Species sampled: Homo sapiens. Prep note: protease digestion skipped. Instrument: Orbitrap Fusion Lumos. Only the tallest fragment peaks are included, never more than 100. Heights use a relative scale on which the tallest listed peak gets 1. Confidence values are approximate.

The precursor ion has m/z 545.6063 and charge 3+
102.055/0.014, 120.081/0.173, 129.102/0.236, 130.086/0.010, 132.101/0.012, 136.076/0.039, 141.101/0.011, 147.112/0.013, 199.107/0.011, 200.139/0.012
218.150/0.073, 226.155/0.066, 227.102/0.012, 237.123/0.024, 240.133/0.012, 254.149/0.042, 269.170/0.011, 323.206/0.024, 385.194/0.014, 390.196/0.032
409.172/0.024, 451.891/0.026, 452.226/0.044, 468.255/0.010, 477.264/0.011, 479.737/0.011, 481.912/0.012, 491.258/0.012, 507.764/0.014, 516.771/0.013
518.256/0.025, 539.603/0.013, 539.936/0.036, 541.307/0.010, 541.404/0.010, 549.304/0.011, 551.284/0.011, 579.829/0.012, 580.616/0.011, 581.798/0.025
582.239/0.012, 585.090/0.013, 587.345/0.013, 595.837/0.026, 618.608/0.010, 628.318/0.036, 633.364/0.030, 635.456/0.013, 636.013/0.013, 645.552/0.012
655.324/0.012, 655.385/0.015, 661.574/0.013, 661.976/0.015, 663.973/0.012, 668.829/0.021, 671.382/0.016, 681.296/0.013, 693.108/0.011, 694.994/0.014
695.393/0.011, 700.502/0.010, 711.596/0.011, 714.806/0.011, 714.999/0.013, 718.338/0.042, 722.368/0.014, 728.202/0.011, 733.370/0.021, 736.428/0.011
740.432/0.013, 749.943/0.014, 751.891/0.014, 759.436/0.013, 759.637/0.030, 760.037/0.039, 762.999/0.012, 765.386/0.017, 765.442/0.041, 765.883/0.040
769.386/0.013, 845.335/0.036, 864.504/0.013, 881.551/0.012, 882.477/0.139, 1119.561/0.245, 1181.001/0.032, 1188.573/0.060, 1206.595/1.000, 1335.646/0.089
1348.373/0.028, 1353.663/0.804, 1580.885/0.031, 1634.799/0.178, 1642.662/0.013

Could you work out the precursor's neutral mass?
1633.797 Da, calculated as (m/z − 1.00728) × 3.

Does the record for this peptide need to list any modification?
Yes, cyclisation to pyroglutamate on the N-terminus.

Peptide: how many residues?
15 amino acid residues.

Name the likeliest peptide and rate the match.
- [-17.0265]-QGIFSSRTFHRAASS, near certain

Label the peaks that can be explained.
mz,ion
120.081,immonium F
237.123,y5-H2O²⁺
254.149,a3
451.891,y12³⁺
491.258,y5
507.764,y9-H2O²⁺
516.771,y9²⁺
539.603,precursor-H2O³⁺
539.936,precursor-NH3³⁺
551.284,y10-H2O²⁺
628.318,y6
668.829,y12-NH3²⁺
765.386,b14²⁺
1119.561,y10
1188.573,y11-H2O
1206.595,y11
1335.646,y12-H2O
1353.663,y12
1634.799,precursor